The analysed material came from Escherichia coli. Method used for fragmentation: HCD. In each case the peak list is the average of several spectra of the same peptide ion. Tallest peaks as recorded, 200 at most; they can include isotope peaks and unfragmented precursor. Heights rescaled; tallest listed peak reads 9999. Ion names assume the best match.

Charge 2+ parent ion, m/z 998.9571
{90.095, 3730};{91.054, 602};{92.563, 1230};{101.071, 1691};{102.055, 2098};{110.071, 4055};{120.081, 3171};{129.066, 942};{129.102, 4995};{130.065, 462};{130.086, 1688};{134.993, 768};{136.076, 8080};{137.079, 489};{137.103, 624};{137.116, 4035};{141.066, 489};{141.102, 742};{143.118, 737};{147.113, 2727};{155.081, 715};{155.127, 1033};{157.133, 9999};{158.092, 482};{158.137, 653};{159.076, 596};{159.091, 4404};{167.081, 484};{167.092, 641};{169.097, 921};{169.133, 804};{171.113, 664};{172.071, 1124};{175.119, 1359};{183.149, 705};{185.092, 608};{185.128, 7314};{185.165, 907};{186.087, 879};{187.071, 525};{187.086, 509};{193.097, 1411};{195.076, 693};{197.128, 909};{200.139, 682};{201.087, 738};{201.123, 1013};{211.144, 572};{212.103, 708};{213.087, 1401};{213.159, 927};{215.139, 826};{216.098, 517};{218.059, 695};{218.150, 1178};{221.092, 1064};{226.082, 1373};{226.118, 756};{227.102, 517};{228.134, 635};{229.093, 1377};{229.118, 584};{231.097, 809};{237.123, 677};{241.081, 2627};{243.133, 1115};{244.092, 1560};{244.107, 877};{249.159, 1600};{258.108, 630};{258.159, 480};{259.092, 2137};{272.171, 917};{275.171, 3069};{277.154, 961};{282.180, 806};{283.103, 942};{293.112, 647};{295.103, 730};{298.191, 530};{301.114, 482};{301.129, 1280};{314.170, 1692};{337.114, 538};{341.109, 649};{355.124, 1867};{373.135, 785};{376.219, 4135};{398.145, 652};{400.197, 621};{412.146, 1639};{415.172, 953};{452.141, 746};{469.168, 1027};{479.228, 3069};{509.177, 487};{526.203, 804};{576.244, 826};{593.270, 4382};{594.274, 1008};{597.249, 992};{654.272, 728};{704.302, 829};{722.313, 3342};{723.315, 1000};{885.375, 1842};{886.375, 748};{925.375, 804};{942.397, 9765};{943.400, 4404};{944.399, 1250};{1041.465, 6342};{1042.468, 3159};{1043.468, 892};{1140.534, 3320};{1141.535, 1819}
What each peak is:
m/z 147.113: y1 +K
m/z 218.150: y2 +A
m/z 275.171: y3 +G
m/z 376.219: y4 +T
m/z 479.228: y5 +C
m/z 593.270: y6 +N
m/z 722.313: y7 +E
m/z 885.375: y8 +Y
m/z 942.397: y9 +G
m/z 1041.465: y10 +V
m/z 1140.534: y11 +V
m/z 185.128: b2 +AI
m/z 314.170: b3 +E
m/z 129.102: y1-H2O
m/z 130.086: y1-NH3
m/z 200.139: y2-H2O
m/z 201.123: y2-NH3
m/z 576.244: y6-NH3
m/z 704.302: y7-H2O
m/z 925.375: y9-NH3
m/z 597.249: b6-NH3
m/z 654.272: b7-NH3
m/z 157.133: a2
m/z 101.071: internal-GA-CO
m/z 129.066: internal-GA
m/z 141.066: internal-TG-H2O
m/z 159.076: internal-TG
m/z 172.071: internal-NG
m/z 193.097: internal-GY-CO
m/z 215.139: internal-IE-CO
m/z 216.098: internal-EN-CO
m/z 218.059: internal-NC
m/z 221.092: internal-GY
m/z 226.082: internal-EN-H2O
m/z 229.093: internal-NGG
m/z 231.097: internal-EE-CO
m/z 241.081: internal-EE-H2O
m/z 243.133: internal-IE
m/z 244.092: internal-EN
m/z 244.107: internal-GW
m/z 259.092: internal-EE
m/z 283.103: internal-ENG-H2O
m/z 293.112: internal-YE
m/z 301.114: internal-ENG
m/z 301.129: internal-GGW
m/z 355.124: internal-EEN-H2O
m/z 373.135: internal-EEN
m/z 400.197: internal-GGWV
m/z 415.172: internal-NGGW
m/z 102.055: imm E
m/z 136.076: imm Y
m/z 159.091: imm W
m/z 137.079: imm Y iso1
m/z 158.137: a2 iso1
m/z 594.274: y6 iso1
m/z 723.315: y7 iso1
m/z 886.375: y8 iso1
m/z 943.400: y9 iso1
m/z 944.399: y9 iso2
m/z 1042.468: y10 iso1
m/z 1043.468: y10 iso2
m/z 1141.535: y11 iso1
Assignment: AIEENGGWVVGYENCTGAK - high, 99%
Modifications: none; Matched intensity: 71%; Protein: Putative dehydratase subunit YjiM (yjiM, P39384); Species: Escherichia coli; Order not fixed by the main ion series: A1-I2, E4-W8